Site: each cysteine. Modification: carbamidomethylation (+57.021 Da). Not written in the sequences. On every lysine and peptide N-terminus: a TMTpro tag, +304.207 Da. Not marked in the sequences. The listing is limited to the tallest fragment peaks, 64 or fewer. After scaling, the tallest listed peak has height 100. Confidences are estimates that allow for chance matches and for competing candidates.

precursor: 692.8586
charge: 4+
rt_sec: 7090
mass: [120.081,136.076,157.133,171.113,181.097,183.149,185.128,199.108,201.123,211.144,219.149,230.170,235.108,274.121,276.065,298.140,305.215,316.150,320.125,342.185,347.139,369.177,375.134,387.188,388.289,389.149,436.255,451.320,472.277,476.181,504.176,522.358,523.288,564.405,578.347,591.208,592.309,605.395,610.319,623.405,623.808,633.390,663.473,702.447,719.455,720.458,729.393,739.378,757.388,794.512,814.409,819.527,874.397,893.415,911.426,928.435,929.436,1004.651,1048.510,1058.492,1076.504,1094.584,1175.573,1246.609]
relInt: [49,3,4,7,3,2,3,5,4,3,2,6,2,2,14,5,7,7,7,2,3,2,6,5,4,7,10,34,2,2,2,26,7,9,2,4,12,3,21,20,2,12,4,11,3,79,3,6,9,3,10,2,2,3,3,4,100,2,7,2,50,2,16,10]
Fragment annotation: 929.436 b6 | 720.458 y4 | 1076.504 b7 | 120.081 Imm-F | 451.320 y1 | 522.358 y2 | 610.319 b3 | 623.405 y3 | 1175.573 b8 | 276.065 int(CD) | 592.309 b3-H2O | 702.447 y4-H2O | 1246.609 b9 | 436.255 b1 | 814.409 b5 | 757.388 b4 | 316.150 int(LSD) | 389.149 int(DIC) | 1048.510 a7 | 171.113 int(VA) | 320.125 int(FGD) | 305.215 whole tag | 523.288 b2 | 375.134 int(CDV) | 739.378 b4-H2O | 387.188 int(ALSD) | 298.140 int(LSD-H2O) | 199.108 int(PT) | 201.123 int(LS) | 157.133 int(AL-CO) | 911.426 b6-H2O | 185.128 int(AL) | 605.395 y3-H2O | 181.097 int(PT-H2O) | 729.393 a4 | 1058.492 b7-H2O | 1094.584 y7 | 819.527 y5 | 504.176 int(DICD) | 235.108 int(SF) | 476.181 int(SDIC) | 274.121 int(IC)
What it could be: {"MSSFGDFVALSDICDVPTAK": 0.99}
Modifications: only the fixed ones | Chemical formula: C110[13C]14H196N24[15N]4O38S2 | Precursor mass error: -0.2 ppm | Bonds covered: 15 of 19 | Protein's organism: Mus musculus | Order taken from the database: L10-I13, C14-D15

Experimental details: Species sampled: Mus musculus. Experimental condition: material: chondrocytes; extract: total protein (unenriched); fraction: 08. enzyme=trypsin. Acquisition was done on Orbitrap Fusion Lumos.